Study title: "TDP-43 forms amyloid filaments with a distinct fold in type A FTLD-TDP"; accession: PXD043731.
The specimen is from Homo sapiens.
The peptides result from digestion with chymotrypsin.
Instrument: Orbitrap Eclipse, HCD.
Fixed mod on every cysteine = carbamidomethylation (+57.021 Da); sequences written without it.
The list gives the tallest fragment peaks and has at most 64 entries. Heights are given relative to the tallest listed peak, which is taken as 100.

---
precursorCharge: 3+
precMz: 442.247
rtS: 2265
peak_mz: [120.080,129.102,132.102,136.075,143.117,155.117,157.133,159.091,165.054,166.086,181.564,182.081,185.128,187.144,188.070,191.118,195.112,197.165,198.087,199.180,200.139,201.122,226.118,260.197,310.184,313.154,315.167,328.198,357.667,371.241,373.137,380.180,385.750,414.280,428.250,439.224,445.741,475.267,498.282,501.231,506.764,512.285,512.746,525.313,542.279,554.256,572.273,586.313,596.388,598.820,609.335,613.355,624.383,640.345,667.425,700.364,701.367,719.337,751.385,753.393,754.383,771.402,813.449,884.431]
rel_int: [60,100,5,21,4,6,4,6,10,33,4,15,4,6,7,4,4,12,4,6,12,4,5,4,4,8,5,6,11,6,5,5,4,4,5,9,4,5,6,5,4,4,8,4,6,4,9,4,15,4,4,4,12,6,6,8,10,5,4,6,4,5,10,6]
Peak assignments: 166.09 = y1; 313.15 = y2; 512.29 = y4; 640.35 = y6; 884.43 = y8; 506.76 = y9++; 542.28 = y10++; 598.82 = y11++; 813.45 = b8; 751.39 = y7-H2O; 498.28 = b10-NH3++; 315.17 = int(AKD); 328.20 = int(GAKA); 373.14 = int(DEGA); 428.25 = int(IAKD); 120.08 = imm(F)
What it could be:
  KIAKDEGAKAFF, 0.99
Mods: none
Formula: C62H97N15O17
Calculated mass: 1323.7187 Da
Matched intensity: 29%
Organism: Homo sapiens
Order not shown by the fragments: D5-E6, G7-A8, K9-A10